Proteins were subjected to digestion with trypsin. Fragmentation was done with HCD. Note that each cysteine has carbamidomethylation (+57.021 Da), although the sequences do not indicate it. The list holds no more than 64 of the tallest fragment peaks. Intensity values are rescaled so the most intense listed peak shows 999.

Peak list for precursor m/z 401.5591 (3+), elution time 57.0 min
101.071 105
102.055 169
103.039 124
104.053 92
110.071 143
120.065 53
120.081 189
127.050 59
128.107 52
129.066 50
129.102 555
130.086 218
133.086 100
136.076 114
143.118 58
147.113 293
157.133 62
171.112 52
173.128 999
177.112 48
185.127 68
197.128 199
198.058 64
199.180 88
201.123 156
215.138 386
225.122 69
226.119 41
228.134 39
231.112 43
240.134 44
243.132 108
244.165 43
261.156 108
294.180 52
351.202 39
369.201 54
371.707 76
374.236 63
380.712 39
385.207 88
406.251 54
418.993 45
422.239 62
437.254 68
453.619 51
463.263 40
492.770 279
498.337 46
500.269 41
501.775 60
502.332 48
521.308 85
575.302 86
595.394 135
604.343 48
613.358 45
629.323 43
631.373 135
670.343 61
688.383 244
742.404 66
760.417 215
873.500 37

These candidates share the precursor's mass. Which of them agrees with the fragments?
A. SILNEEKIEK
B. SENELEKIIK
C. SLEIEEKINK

C (SLEIEEKINK).

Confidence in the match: confident, 99%
Peak identities: 147.113 is y1, 261.156 is y2, 374.236 is y3, 502.332 is y4, 631.373 is y5, 760.417 is y6, 380.712 is y6^2, 873.500 is y7, 437.254 is y7^2, 501.775 is y8^2, 201.123 is b2, 129.102 is y1-H2O, 130.086 is y1-NH3, 613.358 is y5-H2O, 742.404 is y6-H2O, 371.707 is y6-H2O^2, 492.770 is y8-H2O^2, 173.128 is a2, 500.269 is internal IEEK, 102.055 is immonium E